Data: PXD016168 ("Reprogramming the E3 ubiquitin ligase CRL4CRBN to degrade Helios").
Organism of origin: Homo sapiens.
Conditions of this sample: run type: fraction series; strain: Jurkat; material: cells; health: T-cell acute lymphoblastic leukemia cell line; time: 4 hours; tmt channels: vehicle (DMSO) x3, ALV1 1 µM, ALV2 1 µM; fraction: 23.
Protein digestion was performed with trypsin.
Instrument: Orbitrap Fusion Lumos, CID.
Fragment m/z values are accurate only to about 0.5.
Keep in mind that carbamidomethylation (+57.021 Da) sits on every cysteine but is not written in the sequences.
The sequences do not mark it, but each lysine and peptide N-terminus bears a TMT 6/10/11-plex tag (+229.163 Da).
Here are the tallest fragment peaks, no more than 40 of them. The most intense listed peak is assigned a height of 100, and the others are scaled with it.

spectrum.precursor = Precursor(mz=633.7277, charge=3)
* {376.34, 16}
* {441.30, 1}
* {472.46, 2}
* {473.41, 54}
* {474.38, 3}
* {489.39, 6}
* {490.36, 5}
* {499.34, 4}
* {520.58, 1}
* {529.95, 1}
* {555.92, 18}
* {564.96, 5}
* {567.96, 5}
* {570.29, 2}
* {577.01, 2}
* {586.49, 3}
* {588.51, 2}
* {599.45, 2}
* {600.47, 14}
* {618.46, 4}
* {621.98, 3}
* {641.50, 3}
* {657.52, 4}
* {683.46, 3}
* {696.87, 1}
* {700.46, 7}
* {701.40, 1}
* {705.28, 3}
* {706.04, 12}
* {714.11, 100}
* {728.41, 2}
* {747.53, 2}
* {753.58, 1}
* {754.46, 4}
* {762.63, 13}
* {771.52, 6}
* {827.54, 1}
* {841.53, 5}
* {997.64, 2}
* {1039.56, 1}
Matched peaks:
y1	376.34
y2	473.41
y2 iso1	474.38
b8-H2O 2+	499.34
b9-H2O 2+	555.92
b9 2+	564.96
y3	586.49
b10 2+	600.47
y10 2+	621.98
b4	657.52
y4-NH3	683.46
y4	700.46
y4 iso1	701.40
b12 2+	714.11
b13 2+	762.63
y5	771.52
b6	827.54
Proposed peptide: TINVGLTSIANLPK
How sure: high
Chemical formula: C80[13C]8H153N19[15N]2O24 | Calculated mass: 1898.1606 Da | Explained intensity: 79% | Species: Homo sapiens | Observed mass: 1898.161 Da | Residues whose order the peaks leave open: T1-V4, G5-L6, T7-I9